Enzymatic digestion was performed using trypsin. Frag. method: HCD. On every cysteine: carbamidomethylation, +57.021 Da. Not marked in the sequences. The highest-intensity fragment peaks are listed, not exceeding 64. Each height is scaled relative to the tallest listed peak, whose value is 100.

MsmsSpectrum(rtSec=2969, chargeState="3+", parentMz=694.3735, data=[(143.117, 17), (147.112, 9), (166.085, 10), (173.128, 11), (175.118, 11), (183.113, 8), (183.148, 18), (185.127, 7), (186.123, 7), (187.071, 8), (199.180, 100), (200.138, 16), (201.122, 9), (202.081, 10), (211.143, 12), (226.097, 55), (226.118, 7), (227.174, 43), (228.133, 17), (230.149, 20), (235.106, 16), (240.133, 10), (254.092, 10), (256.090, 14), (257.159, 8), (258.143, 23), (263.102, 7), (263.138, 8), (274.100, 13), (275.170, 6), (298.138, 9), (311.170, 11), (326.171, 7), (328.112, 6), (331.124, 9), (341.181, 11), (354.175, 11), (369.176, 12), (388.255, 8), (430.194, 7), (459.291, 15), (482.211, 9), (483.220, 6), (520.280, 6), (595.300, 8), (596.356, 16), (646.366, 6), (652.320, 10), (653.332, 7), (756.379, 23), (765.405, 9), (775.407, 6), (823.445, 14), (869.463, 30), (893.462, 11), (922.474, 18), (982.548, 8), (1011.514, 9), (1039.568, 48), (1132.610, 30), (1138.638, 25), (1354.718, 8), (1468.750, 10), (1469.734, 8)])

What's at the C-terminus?
K (lysine).

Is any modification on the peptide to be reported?
No modifications to list.

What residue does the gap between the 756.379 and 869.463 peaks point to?
The distance between the peaks is 113.084, which fits the residue mass of leucine or isoleucine (L/I), 113.084.

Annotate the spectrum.
147.112: y1 +K; 275.170: y2 +Q; 388.255: y3 +L; 459.291: y4 +A; 230.149: y4 2+; 756.379: y6 +CH; 869.463: y7 +L; 982.548: y8 +I; 1039.568: y9 +G; 1138.638: y10 +V; 1354.718: y12 +SE; 1468.750: y13 +N; 595.300: y16 3+ +DSI; 227.174: b2 +IL; 257.159: y2-H2O; 258.143: y2-NH3; 199.180: a2; 173.128: internal-SI-CO; 183.113: internal-SI-H2O; 185.127: internal-LA; 187.071: internal-AD; 200.138: internal-IN-CO; 201.122: internal-SI; 202.081: internal-NS; 228.133: internal-IN; 256.090: internal-ADS-H2O; 274.100: internal-ADS; 331.124: internal-NSE; 430.194: internal-DSIN; 482.211: internal-LCHA; 1469.734: y13 M+1

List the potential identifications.
ILADSINSEVGILCHALQK 99%